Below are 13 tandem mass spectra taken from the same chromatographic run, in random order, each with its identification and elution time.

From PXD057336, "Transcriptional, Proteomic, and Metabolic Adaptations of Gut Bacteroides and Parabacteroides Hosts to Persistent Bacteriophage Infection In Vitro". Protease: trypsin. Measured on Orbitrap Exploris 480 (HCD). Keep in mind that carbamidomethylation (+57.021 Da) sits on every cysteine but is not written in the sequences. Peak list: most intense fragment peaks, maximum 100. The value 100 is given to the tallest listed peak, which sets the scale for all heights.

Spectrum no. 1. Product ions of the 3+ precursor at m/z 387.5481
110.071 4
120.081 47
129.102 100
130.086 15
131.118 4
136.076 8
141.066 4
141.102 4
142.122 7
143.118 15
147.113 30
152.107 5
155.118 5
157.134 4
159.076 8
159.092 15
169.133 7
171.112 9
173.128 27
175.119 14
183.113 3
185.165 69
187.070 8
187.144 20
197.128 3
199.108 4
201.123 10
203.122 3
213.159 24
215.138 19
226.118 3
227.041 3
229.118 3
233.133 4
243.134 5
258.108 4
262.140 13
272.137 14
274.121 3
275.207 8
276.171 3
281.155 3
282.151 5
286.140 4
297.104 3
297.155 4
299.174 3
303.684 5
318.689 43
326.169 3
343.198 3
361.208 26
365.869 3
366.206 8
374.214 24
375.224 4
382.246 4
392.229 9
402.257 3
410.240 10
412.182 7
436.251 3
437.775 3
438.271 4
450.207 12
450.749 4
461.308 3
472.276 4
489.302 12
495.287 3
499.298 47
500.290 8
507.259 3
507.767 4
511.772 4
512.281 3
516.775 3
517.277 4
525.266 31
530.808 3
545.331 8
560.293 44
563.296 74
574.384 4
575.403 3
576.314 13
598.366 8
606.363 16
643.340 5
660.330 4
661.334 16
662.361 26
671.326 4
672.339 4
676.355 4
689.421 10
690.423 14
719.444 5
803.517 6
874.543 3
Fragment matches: 147.113 y1, 262.140 y2, 361.208 y3, 489.302 y4, 318.689 y5^2+, 297.155 b3, 410.240 b4, 525.266 b5, 672.339 b6, 507.767 b9^2+, 129.102 y1-H2O, 130.086 y1-NH3, 343.198 y3-H2O, 472.276 y4-NH3, 392.229 b4-H2O, 507.259 b5-H2O, 141.066 a2, 382.246 a4, 120.081 imm F
Proposed peptide: (-17.03)-QGKIDFKVDK [firm]
Recorded at 48.8 min

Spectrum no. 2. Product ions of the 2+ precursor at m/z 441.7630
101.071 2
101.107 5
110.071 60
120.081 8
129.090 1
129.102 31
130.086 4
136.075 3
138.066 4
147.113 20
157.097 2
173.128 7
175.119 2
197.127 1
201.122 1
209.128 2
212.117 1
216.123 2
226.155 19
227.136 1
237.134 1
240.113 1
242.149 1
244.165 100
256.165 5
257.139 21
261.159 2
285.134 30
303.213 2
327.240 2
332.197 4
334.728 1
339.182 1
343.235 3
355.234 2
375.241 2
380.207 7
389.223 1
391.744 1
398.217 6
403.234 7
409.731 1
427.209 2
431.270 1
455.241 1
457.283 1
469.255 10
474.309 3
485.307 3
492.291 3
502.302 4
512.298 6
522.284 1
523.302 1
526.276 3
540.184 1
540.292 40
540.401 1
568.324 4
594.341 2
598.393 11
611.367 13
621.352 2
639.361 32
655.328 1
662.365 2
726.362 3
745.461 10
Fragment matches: 147.113 y1, 244.165 y2, 343.235 y3, 485.307 y5, 598.393 y6, 745.461 y7, 285.134 b2, 398.217 b3, 469.255 b4, 540.292 b5, 639.361 b6, 129.102 y1-H2O, 130.086 y1-NH3, 226.155 y2-H2O, 227.136 y2-NH3, 380.207 b3-H2O, 522.284 b5-H2O, 621.352 b6-H2O, 257.139 a2, 512.298 a5, 611.367 a6, 197.127 int VP, 242.149 int AAV, 256.165 int LAA, 261.159 int FL, 332.197 int FLA, 355.234 int LAAV, 403.234 int FLAA, 101.107 imm K, 110.071 imm H, 120.081 imm F
Proposed peptide: HFLAAVPK [firm]
Recorded at 47.4 min

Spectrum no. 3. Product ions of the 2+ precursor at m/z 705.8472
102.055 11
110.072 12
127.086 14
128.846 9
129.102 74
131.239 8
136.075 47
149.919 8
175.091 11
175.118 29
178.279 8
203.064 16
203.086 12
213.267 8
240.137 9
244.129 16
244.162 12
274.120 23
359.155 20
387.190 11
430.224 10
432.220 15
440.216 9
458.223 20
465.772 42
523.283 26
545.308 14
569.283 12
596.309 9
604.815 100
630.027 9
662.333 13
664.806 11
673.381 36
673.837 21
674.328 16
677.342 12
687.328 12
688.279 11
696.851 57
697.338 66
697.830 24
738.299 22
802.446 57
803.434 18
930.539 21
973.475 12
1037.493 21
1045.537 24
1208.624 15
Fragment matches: 175.118 y1, 432.220 y3, 545.308 y4, 802.446 y6, 930.539 y7, 465.772 y7^2+, 523.283 y8^2+, 1208.624 y9, 604.815 y9^2+, 662.333 y10^2+, 203.064 b2, 738.299 b6, 596.309 y9-NH3^2+, 696.851 precursor-H2O^2+, 697.338 precursor-NH3^2+, 244.129 int DK, 102.055 imm E, 136.075 imm Y
Proposed peptide: SDYDKEKLQER [firm]
Recorded at 33.6 min

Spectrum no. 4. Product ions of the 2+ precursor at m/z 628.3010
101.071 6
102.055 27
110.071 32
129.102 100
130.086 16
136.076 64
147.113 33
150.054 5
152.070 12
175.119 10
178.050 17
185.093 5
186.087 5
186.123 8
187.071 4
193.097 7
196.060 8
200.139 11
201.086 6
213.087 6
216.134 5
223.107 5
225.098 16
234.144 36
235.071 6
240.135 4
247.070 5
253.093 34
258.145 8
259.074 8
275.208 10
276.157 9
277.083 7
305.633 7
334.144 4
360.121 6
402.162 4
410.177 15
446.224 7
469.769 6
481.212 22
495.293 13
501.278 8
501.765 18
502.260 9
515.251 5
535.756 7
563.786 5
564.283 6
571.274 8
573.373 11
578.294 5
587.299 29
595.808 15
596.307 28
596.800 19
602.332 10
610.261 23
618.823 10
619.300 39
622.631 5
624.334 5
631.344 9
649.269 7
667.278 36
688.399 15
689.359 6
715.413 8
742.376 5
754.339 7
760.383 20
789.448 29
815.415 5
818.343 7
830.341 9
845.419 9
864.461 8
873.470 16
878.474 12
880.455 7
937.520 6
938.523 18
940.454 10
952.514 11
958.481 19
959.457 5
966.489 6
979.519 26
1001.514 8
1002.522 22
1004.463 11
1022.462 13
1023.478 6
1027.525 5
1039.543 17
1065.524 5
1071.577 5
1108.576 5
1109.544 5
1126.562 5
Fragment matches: 147.113 y1, 234.144 y2, 446.224 y4, 602.332 y5, 715.413 y6, 878.474 y7, 979.519 y8, 1126.562 y9, 563.786 y9^2+, 277.083 b2, 1022.462 b8, 129.102 y1-H2O, 130.086 y1-NH3, 216.134 y2-H2O, 1109.544 y9-NH3, 213.087 b2-CH4SO, 259.074 b2-H2O, 360.121 b3-H2O, 1004.463 b8-H2O, 102.055 a1, 596.307 precursor-CH4SO^2+, 619.300 precursor-H2O^2+, 136.076 imm Y, 564.283 y9^2+ M+1
Proposed peptide: EM(+15.99)TYLRPDSK [firm]
Recorded at 37.8 min

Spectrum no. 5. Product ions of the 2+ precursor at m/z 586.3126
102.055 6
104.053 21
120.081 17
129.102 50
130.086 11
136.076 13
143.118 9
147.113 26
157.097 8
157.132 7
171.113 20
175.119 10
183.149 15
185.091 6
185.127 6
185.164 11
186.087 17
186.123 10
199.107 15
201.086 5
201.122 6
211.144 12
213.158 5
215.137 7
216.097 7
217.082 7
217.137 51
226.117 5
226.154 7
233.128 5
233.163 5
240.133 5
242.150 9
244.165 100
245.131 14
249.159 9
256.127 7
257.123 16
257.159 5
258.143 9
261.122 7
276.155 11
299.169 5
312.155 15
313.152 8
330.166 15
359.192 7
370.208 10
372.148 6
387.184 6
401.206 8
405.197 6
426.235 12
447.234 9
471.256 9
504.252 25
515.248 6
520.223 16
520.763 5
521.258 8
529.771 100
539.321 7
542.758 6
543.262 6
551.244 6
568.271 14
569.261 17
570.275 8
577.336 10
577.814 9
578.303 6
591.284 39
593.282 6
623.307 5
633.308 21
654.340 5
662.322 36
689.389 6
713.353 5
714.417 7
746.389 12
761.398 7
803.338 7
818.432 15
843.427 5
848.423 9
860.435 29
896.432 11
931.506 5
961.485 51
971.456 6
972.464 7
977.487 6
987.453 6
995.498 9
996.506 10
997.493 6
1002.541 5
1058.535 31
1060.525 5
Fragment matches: 147.113 y1, 276.155 y2, 405.197 y3, 520.223 y4, 633.308 y5, 746.389 y6, 860.435 y7, 961.485 y8, 1058.535 y9, 529.771 y9^2+, 211.144 b2, 426.235 b4, 539.321 b5, 129.102 y1-H2O, 130.086 y1-NH3, 258.143 y2-H2O, 387.184 y3-H2O, 520.763 y9-H2O^2+, 521.258 y9-NH3^2+, 183.149 a2, 313.152 int PTN, 654.340 int PTNLID, 102.055 imm E
Proposed peptide: IPTNLIDEEK [firm]
Probably mixed in: MLAGKPYFSVASGGGTGR, charge 3, m/z 585.96; its peaks: 175.119 y1, 245.131 b2, 447.234 y5, 504.252 y6, 591.284 y7, 662.322 y8, 761.398 b7, 848.423 y10, 995.498 b9
Recorded at 57.5 min

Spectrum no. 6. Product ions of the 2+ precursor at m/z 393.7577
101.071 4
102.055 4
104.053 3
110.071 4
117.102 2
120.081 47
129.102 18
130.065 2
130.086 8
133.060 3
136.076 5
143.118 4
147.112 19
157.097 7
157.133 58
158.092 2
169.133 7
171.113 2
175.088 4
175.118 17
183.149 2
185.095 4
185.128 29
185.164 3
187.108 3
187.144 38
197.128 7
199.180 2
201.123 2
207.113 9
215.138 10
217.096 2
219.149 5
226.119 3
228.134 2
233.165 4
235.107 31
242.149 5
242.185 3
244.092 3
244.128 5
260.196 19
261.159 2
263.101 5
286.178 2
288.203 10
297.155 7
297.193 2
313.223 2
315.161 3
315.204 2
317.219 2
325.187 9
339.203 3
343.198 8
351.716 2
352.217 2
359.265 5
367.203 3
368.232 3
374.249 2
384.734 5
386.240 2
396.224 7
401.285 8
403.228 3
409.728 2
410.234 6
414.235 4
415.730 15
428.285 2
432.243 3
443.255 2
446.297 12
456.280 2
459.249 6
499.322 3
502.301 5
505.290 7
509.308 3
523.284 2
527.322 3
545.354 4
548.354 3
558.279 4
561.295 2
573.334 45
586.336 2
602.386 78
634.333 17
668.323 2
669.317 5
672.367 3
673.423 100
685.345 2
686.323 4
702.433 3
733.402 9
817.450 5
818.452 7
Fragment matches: 147.112 y1, 260.196 y2, 359.265 y3, 446.297 y4, 602.386 y6, 673.423 y7, 185.128 b2, 242.149 b3, 527.322 b6, 129.102 y1-H2O, 130.086 y1-NH3, 242.185 y2-H2O, 428.285 y4-H2O, 215.138 y4-NH3^2+, 509.308 b6-H2O, 157.133 a2, 499.322 a6, 157.097 int GV, 187.108 int VS, 226.119 int GVS-H2O, 228.134 int AGV, 244.128 int GVS, 286.178 int VSV, 343.198 int GVSV
Proposed peptide: IAGVSVLK [firm]
Recorded at 53.3 min

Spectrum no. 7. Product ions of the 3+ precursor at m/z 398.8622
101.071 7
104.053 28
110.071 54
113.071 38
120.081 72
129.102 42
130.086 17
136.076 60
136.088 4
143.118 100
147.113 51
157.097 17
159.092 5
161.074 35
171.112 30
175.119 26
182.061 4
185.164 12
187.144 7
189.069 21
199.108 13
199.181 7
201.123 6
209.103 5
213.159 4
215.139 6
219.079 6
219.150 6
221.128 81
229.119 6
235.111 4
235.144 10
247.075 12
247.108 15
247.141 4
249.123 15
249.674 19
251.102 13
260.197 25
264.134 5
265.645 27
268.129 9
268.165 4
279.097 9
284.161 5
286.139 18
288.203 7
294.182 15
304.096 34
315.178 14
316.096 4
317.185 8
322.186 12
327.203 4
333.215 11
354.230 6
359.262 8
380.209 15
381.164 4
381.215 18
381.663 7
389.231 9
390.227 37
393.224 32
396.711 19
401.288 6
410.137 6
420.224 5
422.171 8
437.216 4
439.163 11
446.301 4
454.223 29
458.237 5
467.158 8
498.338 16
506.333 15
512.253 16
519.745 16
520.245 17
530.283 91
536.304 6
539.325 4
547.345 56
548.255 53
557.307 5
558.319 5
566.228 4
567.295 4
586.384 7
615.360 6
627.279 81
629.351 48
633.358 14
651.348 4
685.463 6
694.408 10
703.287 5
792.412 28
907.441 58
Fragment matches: 175.119 y1, 322.186 y2, 393.224 y3, 530.283 y4, 265.645 y4^2+, 629.351 y5, 315.178 y5^2+, 792.412 y6, 396.711 y6^2+, 907.441 y7, 454.223 y7^2+, 519.745 y8^2+, 548.255 y9^2+, 157.097 b2, 566.228 b5, 129.102 a2, 304.096 int GMD, 410.137 int MDY, 467.158 int GMDY, 104.053 imm M, 110.071 imm H, 120.081 imm F, 136.076 imm Y, 520.245 y8^2+ M+1
Proposed peptide: VGMDYVHAFR [firm]
Recorded at 58.5 min

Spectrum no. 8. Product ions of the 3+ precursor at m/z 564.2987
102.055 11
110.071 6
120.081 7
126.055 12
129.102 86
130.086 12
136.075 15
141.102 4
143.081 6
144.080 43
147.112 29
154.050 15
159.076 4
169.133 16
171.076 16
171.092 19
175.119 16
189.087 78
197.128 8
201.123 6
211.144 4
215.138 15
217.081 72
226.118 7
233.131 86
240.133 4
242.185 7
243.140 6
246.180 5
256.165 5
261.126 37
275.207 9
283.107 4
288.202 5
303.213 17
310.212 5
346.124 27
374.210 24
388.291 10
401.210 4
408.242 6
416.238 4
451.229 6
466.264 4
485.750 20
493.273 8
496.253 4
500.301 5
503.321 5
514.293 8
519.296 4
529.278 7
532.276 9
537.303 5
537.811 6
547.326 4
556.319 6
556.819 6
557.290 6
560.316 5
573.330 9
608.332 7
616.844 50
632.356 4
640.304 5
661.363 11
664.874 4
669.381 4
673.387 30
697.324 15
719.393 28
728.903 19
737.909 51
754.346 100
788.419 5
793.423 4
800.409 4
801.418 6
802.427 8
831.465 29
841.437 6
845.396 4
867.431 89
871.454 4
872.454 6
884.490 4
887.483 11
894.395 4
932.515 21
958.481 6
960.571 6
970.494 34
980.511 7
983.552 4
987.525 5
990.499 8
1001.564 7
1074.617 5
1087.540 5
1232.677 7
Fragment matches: 147.112 y1, 275.207 y2, 388.291 y3, 503.321 y4, 632.356 y5, 719.393 y6, 960.571 y8, 1074.617 y9, 537.811 y9^2+, 573.330 y10^2+, 1232.677 y11, 616.844 y11^2+, 673.387 y12^2+, 737.909 y13^2+, 802.427 y14^2+, 217.081 b2, 346.124 b3, 129.102 y1-H2O, 130.086 y1-NH3, 608.332 y11-NH3^2+, 664.874 y12-NH3^2+, 728.903 y13-H2O^2+, 793.423 y14-H2O^2+, 189.087 a2, 102.055 imm E
Proposed peptide: SEEISANKISEDLKK [firm]
Probably mixed in: M(+15.99)IIGGGSAYSR, charge 2, m/z 564.28; its peaks: 175.119 y1, 261.126 b2, 374.210 b3, 496.253 y4, 640.304 y6, 697.324 y7, 754.346 y8, 867.431 y9, 980.511 y10
Recorded at 46.0 min

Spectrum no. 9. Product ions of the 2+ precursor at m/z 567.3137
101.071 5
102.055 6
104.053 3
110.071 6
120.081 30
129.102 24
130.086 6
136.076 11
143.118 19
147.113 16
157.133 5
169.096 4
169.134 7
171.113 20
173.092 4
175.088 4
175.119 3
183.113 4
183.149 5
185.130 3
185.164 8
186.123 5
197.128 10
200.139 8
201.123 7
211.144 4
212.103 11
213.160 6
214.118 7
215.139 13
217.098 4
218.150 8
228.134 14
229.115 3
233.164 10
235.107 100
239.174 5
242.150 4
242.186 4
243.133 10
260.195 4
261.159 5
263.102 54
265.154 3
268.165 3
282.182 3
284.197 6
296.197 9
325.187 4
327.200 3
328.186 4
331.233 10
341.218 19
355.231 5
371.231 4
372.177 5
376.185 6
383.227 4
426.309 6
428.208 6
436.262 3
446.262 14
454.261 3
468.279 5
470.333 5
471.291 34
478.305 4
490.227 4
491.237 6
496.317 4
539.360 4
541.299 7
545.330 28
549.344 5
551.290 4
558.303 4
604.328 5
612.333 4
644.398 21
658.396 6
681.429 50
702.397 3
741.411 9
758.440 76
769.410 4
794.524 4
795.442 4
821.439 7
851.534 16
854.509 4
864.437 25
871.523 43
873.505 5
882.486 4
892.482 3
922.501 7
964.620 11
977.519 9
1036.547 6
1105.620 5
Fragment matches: 147.113 y1, 218.150 y2, 331.233 y3, 446.262 y4, 545.330 y5, 644.398 y6, 758.440 y7, 871.523 y8, 436.262 y8^2+, 263.102 b2, 376.185 b3, 490.227 b4, 129.102 y1-H2O, 130.086 y1-NH3, 200.139 y2-H2O, 201.123 y2-NH3, 741.411 y7-NH3, 235.107 a2, 558.303 precursor-H2O^2+, 157.133 int LA-CO, 185.130 int LA, 186.123 int NV-CO, 214.118 int NV, 228.134 int IN, 233.164 int FI-CO, 261.159 int FI, 327.200 int INV, 328.186 int VDL, 120.081 imm F
Proposed peptide: DFINVVDLAK [firm]
Probably mixed in: AVLGLPIPNIK, charge 2, m/z 567.86; its peaks: 171.113 b2, 260.195 y2, 284.197 b3, 341.218 b4, 471.291 y4, 681.429 y6, 851.534 y8, 964.620 y9
Recorded at 94.6 min

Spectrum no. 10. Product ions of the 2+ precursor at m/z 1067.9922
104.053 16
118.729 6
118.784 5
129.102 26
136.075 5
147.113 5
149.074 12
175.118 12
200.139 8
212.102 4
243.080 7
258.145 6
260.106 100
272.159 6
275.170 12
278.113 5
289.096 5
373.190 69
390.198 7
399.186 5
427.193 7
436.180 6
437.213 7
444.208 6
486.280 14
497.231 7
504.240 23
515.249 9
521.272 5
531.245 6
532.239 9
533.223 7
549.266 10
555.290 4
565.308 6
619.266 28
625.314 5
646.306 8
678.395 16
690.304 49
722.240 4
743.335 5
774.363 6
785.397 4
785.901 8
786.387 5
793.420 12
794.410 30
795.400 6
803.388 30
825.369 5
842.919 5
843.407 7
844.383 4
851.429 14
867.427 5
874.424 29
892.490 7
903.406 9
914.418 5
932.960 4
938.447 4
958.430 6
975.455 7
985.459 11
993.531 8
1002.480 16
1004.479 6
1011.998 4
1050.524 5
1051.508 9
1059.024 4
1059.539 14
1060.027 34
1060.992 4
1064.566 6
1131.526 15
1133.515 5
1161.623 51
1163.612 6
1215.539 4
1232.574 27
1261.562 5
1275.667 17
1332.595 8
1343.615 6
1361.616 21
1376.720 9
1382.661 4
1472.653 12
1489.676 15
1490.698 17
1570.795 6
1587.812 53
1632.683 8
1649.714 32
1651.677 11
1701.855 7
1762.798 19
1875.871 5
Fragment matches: 147.113 y1, 275.170 y2, 390.198 y3, 504.240 y4, 619.266 y5, 690.304 y6, 803.388 y7, 874.424 y8, 1002.480 y9, 1131.526 y10, 1232.574 y11, 1361.616 y12, 1489.676 y13, 1649.714 y14, 1762.798 y15, 1875.871 y16, 938.447 y16^2+, 260.106 b2, 373.190 b3, 646.306 b5, 774.363 b6, 903.406 b7, 1261.562 b10, 1332.595 b11, 129.102 y1-H2O, 258.145 y2-NH3, 985.459 y9-NH3, 1215.539 y11-NH3, 1343.615 y12-H2O, 1472.653 y13-NH3, 1632.683 y14-NH3, 243.080 b2-NH3, 289.096 int CQ, 104.053 imm M
Proposed peptide: MQILCQETEQALADNDQK [firm]
Probably mixed in: IGTYNPNTNPATVDLKFDR, charge 2, m/z 1068.54; its peaks: 175.118 y1, 272.159 b3, 437.213 y3, 549.266 b5, 565.308 y4, 678.395 y5, 793.420 y6, 892.490 y7, 975.455 b9, 993.531 y8, 1064.566 y9, 1161.623 y10, 1275.667 y11, 1376.720 y12, 1587.812 y14, 1701.855 y15
Recorded at 68.7 min

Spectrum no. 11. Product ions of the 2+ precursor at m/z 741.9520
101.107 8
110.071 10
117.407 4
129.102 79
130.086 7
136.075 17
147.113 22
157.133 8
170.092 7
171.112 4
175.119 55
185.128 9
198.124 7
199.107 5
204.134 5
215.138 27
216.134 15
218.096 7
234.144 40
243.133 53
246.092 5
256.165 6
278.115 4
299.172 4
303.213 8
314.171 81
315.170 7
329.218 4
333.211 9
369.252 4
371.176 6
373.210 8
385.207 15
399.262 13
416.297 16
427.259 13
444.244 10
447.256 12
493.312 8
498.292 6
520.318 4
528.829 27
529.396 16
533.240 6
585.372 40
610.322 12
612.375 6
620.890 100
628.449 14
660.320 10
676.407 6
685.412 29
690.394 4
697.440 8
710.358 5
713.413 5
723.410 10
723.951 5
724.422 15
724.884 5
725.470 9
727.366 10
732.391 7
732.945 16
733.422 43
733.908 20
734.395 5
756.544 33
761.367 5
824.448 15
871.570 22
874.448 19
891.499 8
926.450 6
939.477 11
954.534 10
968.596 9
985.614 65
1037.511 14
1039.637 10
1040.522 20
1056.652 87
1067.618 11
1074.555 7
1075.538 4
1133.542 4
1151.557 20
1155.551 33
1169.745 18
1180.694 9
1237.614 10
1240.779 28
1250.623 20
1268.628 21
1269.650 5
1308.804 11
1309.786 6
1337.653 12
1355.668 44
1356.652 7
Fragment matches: 175.119 y1, 303.213 y2, 416.297 y3, 628.449 y5, 756.544 y6, 871.570 y7, 985.614 y8, 493.312 y8^2+, 1056.652 y9, 528.829 y9^2+, 1169.745 y10, 585.372 y10^2+, 1240.779 y11, 620.890 y11^2+, 685.412 y12^2+, 243.133 b2, 314.171 b3, 427.259 b4, 498.292 b5, 727.366 b7, 954.534 b9, 1067.618 b10, 1180.694 b11, 968.596 y8-NH3, 1039.637 y9-NH3, 520.318 y9-NH3^2+, 612.375 y11-NH3^2+, 676.407 y12-H2O^2+, 215.138 a2, 399.262 a4, 732.945 precursor-H2O^2+, 157.133 int AL-CO, 185.128 int AL, 256.165 int ALA, 299.172 int LAN, 385.207 int EALA, 101.107 imm K
Proposed peptide: LEALANDKVILKR [firm]
Probably mixed in: KSIDTDTLYNVSK, charge 2, m/z 742.39; its peaks: 147.113 y1, 216.134 b2, 234.144 y2, 329.218 b3, 333.211 y3, 444.244 b4, 447.256 y4, 610.322 y5, 660.320 b6, 761.367 b7, 824.448 y7, 874.448 b8, 939.477 y8, 1037.511 b9, 1040.522 y9, 1151.557 b10, 1155.551 y10, 1250.623 b11, 1268.628 y11, 1337.653 b12, 1355.668 y12
Recorded at 49.8 min

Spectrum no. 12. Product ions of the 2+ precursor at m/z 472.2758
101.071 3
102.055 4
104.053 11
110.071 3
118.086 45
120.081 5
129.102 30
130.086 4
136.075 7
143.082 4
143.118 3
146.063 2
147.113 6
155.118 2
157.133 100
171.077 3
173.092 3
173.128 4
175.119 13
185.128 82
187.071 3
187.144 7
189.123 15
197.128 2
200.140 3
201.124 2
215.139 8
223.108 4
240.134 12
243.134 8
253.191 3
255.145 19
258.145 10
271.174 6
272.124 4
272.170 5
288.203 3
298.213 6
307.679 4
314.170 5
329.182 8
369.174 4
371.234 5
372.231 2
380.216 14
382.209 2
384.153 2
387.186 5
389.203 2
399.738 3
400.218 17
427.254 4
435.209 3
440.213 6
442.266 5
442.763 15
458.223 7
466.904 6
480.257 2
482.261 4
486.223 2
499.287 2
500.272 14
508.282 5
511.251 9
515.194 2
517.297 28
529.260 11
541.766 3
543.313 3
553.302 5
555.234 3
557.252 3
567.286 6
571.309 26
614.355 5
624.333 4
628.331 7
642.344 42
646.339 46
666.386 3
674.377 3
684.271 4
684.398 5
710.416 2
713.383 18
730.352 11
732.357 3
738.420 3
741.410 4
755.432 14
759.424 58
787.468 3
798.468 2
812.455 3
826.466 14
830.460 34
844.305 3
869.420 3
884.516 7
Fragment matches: 118.086 y1, 189.123 y2, 389.203 y4, 517.297 y5, 646.339 y6, 759.424 y7, 380.216 y7^2+, 830.460 y8, 185.128 b2, 298.213 b3, 427.254 b4, 684.398 b6, 755.432 b7, 826.466 b8, 499.287 y5-H2O, 500.272 y5-NH3, 628.331 y6-H2O, 741.410 y7-H2O, 812.455 y8-H2O, 666.386 b6-H2O, 157.133 a2, 798.468 a8, 143.082 int AA, 215.139 int IE-CO, 240.134 int EK-H2O, 243.134 int IE, 258.145 int EK, 272.124 int EAA, 314.170 int AIE, 329.182 int KEA, 369.174 int EKE-H2O, 387.186 int EKE, 400.218 int KEAA, 442.266 int AIEK, 458.223 int EKEA, 102.055 imm E
Proposed peptide: LAIEKEAAV [firm]
Recorded at 50.5 min

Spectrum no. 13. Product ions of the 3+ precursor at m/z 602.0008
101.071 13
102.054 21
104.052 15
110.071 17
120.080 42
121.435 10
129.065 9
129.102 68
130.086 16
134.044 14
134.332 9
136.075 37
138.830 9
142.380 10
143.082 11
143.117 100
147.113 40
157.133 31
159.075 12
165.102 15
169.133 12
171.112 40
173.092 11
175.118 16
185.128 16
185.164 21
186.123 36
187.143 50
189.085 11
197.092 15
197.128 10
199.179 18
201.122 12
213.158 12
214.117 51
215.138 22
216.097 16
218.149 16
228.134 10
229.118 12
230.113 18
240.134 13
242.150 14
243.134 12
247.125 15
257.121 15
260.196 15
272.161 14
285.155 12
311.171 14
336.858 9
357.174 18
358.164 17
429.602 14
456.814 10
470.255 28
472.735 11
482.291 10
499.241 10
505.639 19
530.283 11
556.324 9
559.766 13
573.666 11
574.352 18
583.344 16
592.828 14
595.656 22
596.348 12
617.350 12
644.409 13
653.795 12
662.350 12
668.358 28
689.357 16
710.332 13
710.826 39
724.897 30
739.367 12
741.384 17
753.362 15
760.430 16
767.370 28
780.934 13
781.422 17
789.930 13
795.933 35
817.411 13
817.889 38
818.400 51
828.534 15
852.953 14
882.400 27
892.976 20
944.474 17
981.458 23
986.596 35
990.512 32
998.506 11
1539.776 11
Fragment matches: 147.113 y1, 260.196 y2, 482.291 y8^2+, 668.358 y11^2+, 724.897 y12^2+, 760.430 y13^2+, 795.933 y14^2+, 852.953 y15^2+, 214.117 b2, 285.155 b3, 129.102 y1-H2O, 130.086 y1-NH3, 197.092 b2-NH3, 186.123 a2, 102.054 imm E, 136.075 imm Y
Proposed peptide: VNAALENEEIIKGYIK [firm]
Recorded at 123.0 min